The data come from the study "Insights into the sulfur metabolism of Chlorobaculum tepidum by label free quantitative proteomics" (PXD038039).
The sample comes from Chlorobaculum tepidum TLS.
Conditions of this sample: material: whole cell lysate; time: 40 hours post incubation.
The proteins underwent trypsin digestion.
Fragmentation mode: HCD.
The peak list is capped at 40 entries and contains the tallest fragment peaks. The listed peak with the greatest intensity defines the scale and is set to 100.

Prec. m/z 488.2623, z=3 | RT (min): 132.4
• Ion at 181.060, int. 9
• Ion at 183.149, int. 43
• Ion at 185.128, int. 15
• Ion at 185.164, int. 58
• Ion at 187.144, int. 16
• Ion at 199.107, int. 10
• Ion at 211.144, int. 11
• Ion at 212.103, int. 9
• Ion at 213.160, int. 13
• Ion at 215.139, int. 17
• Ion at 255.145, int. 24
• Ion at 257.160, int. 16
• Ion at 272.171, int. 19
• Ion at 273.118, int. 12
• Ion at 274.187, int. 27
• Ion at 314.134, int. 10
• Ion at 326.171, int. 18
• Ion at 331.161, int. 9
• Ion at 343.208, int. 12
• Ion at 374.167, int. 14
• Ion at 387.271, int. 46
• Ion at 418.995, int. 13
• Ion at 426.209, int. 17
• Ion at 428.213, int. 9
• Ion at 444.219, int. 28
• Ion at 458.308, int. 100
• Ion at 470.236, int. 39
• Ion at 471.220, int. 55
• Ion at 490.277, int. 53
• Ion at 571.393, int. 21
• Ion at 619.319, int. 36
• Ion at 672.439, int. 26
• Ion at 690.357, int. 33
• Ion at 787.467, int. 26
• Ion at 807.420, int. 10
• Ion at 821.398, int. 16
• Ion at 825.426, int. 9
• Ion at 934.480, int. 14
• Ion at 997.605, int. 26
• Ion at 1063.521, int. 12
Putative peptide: LTGKEIMAEFAPR [very high]
Chemical formula: C65H107N17O19S
Error: +0.1 ppm
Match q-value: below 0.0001
Protein match: UDP-glucose 4-epimerase (galE, Q8KGE4)
Residues: 268-280
Protein's organism: Chlorobaculum tepidum
Observed mass: 1461.765 Da
Order not fixed by the main ion series: L1-T2, G3-K4, P12-R13
Explained peaks:
490.277  y4
619.319  y5
690.357  y6
255.145  y2-NH3
272.171  y2
215.139  b2
187.144  a2
821.398  y7
934.480  y8
343.208  y3
1063.521  y9
Probable second peptide in the scan: VINM(+15.99)HTIKPIDTLAIVR (4+, m/z 488.29): b2 213.160, y2 274.187, y3 387.271, y4 458.308, y5 571.393, y6 672.439, y7 787.467, b7 825.426, y9 997.605